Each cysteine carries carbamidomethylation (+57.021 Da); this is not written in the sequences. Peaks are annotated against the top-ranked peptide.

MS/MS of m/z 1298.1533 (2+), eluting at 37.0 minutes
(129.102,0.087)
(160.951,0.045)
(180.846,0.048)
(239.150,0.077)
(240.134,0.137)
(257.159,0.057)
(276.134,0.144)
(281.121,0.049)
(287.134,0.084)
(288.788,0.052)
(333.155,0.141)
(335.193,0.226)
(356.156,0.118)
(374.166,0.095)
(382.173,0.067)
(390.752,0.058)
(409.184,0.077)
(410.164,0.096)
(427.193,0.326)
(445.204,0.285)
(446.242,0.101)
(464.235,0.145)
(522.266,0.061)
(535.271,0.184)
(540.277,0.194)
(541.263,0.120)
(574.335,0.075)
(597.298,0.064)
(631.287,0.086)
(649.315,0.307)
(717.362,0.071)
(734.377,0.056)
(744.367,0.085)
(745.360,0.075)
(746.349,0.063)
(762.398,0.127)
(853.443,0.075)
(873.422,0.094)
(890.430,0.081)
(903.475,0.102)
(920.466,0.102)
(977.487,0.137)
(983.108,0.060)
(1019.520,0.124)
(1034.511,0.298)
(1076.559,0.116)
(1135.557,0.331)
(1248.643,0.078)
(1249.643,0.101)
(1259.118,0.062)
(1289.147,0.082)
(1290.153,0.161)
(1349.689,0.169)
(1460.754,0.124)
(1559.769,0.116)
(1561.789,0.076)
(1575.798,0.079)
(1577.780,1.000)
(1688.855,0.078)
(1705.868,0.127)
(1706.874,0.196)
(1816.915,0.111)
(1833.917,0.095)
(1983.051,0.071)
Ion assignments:
m/z 335.19: y3 +STK
m/z 464.24: y4 +E
m/z 535.27: y5 +A
m/z 649.32: y6 +N
m/z 762.40: y7 +L
m/z 920.47: y9 +GT
m/z 977.49: y10 +G
m/z 1034.51: y11 +G
m/z 1135.56: y12 +T
m/z 1248.64: y13 +I
m/z 1349.69: y14 +T
m/z 1577.78: y16 +PM
m/z 1705.87: y17 +K
m/z 853.44: y17²⁺
m/z 1019.52: y20²⁺ +GFQ
m/z 374.17: b4
m/z 445.20: b5 +A
m/z 890.43: b9
m/z 1460.75: b14
m/z 1561.79: b15 +T
m/z 1833.92: b19
m/z 129.10: y1-H2O
m/z 1559.77: y16-H2O
m/z 1688.86: y17-NH3
m/z 356.16: b4-H2O
m/z 427.19: b5-H2O
m/z 540.28: b6-H2O
m/z 541.26: b6-NH3
m/z 597.30: b7-H2O
m/z 744.37: b8-H2O
m/z 1289.15: p-H2O²⁺
m/z 257.16: internal-QK
m/z 276.13: internal-FQ
m/z 287.13: internal-NTA
m/z 333.16: internal-GFQ
m/z 446.24: internal-IGFQ
m/z 1249.64: y13 13C
m/z 1706.87: y17 13C
Proposed peptide: GTNTAIGFQKPMTITGGGTLNAESTK (very high)
PTMs: none
Formula: C110H183N31O39S
Matched intensity: 75%
Cleavages seen: 16 of 25
From protein: Peptidase (D2S45_08775, A0A425VMX0)
Organism: Prevotella intermedia
Precursor neutral mass: 2594.292 Da
Order taken from the database: G1-T4, G7-Q9, P11-M12, G18-T19, S24-K26

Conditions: Species of origin: Prevotella intermedia ATCC 25611 = DSM 20706. Cleavage enzyme: trypsin. Note that the instrument was Orbitrap Fusion Lumos.